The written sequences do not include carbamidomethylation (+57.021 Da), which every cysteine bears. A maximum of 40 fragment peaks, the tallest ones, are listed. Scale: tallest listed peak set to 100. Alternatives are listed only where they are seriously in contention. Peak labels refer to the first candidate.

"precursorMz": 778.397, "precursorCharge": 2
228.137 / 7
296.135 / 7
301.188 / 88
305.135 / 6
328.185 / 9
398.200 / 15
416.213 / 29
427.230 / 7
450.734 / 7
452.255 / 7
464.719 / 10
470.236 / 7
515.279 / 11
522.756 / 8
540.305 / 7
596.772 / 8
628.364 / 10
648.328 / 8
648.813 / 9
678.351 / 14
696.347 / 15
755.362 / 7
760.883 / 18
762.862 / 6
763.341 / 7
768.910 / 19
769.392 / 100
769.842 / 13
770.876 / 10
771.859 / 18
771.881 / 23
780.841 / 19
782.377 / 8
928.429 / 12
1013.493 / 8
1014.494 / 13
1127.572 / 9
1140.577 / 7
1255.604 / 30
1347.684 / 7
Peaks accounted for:
y3+ +PGK: 301.188
y4+ +D: 416.213
y5+ +V: 515.279
y6+ +L: 628.364
y12+: 1347.684
b3+ +HAS: 296.135
b8+: 928.429
b8++: 464.719
b10+ +LV: 1140.577
b11+ +D: 1255.604
y4-H2O+: 398.200
y10-H2O++: 540.305
b13-H2O++: 696.347
precursor-H2O++: 769.392
int. LVD: 328.185
int. QNNL: 470.236
Peptide: HASYQNNLLVDPGK, 90%
Modifications: none
Explained intensity: 58%
Bonds covered: 6 of 13
Observed mass: 1554.779 Da

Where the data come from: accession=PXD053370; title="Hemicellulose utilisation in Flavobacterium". Sample source (organism): Flavobacterium sp. F52. The sample: strain: DSM2064 (UW101); material: whole cells; medium: minimal A medium with glucose. Enzymatic digestion was performed using trypsin. Analysis was carried out on Orbitrap Fusion.